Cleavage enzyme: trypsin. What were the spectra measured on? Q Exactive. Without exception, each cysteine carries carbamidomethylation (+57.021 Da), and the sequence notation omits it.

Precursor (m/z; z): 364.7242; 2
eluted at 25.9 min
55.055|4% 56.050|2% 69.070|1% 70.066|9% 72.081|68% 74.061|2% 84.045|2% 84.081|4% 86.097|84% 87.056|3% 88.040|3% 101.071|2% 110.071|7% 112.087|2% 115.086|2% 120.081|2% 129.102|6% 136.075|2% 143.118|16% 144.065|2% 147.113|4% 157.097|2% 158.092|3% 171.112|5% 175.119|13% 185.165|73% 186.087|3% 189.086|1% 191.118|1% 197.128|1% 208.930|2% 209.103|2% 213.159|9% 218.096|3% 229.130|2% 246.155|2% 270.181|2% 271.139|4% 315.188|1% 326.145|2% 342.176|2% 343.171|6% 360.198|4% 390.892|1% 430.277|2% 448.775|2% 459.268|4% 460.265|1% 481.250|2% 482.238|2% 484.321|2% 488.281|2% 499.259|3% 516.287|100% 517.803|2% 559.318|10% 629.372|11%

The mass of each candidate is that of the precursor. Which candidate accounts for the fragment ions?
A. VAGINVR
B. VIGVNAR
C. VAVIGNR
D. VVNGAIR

B, sequence VIGVNAR.

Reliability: 0.99
Ions assigned: 72.081 -> imm(V), 86.097 -> imm(L/I), 87.056 -> imm(N), 112.087 -> imm(R-NH3), 129.102 -> internal GV-CO, 143.118 -> internal IG-CO, 157.097 -> internal GV, 158.092 -> y1-NH3, 171.112 -> internal IG, 175.119 -> y1, 185.165 -> a2, 186.087 -> internal NA, 213.159 -> b2, 229.130 -> y2-NH3, 246.155 -> y2, 270.181 -> b3, 271.139 -> internal GVN, 315.188 -> y6^2, 342.176 -> internal GVNA, 343.171 -> y3-NH3, 360.198 -> y3, 459.268 -> y4, 499.259 -> y5-NH3, 516.287 -> y5, 629.372 -> y6